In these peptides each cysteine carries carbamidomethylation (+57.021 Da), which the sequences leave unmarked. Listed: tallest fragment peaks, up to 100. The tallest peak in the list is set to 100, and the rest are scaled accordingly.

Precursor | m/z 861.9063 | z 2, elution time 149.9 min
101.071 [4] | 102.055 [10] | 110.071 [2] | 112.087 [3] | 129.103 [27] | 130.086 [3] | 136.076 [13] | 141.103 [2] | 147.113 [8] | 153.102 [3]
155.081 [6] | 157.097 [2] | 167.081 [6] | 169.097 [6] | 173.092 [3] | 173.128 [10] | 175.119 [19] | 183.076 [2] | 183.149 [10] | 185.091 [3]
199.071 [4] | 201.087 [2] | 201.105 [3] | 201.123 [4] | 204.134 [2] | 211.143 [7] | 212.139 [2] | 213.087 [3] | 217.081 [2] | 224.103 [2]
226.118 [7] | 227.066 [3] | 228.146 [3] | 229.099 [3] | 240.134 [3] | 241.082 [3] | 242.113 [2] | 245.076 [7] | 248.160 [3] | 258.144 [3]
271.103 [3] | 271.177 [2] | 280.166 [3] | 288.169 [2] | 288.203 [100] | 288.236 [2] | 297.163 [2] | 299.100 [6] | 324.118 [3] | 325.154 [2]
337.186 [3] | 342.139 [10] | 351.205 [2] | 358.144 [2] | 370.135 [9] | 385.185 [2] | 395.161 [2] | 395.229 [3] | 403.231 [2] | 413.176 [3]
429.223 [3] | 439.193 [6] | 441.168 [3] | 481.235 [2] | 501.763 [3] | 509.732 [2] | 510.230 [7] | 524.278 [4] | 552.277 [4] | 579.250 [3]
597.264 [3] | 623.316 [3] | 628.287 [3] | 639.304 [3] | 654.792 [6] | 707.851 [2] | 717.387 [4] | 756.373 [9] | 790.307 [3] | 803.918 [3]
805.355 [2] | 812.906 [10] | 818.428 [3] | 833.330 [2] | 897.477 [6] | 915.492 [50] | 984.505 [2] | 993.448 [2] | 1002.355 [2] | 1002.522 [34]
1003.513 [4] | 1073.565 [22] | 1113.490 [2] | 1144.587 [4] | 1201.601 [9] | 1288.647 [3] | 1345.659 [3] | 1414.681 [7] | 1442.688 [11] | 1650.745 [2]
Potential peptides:
1) LPS[Phospho]GSGAASPTGSAVDIR - 0.98
Error: -0.3 ppm; Precursor neutral mass: 1721.798 Da; Residues the ladder does not order: G12-V15
Interpreted peaks:
175.119 → y1
288.203 → y2
403.231 → y3
717.387 → y7
818.428 → y8
915.492 → y9
1002.522 → y10
501.763 → y10 2+
1073.565 → y11
1144.587 → y12
1201.601 → y13
1288.647 → y14
1345.659 → y15
805.355 → y17 2+
211.143 → b2
271.177 → y2-NH3
897.477 → y9-H2O
984.505 → y10-H2O
1414.681 → y16-H3PO4
707.851 → y16-H3PO4 2+
756.373 → y17-H3PO4 2+
280.166 → b3-H3PO4
337.186 → b4-H3PO4
481.235 → b6-H3PO4
552.277 → b7-H3PO4
623.316 → b8-H3PO4
790.307 → b9-H2O
183.149 → a2
812.906 → p-H3PO4 2+
157.097 → int(SP-CO)
167.081 → int(SP-H2O)
185.091 → int(SP)
240.134 → int(SAV-H2O)
258.144 → int(SAV)
112.087 → immonium R-NH3

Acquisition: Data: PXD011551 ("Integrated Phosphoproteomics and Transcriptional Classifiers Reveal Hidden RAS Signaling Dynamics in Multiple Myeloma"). The specimen is from Homo sapiens. Phosphoproteomics of human multiple myeloma cell lines to study RAS-related signaling. Here two lines, MM.1S and AMO-1, are profiled in three biological replicates each, label-free. Conditions of this sample: health: multiple myeloma; strain: MM.1S; extract: phosphopeptide enrichment (Fe3+-IMAC). The digest was prepared with trypsin. Instrument: Q Exactive Plus (fragmentation by HCD).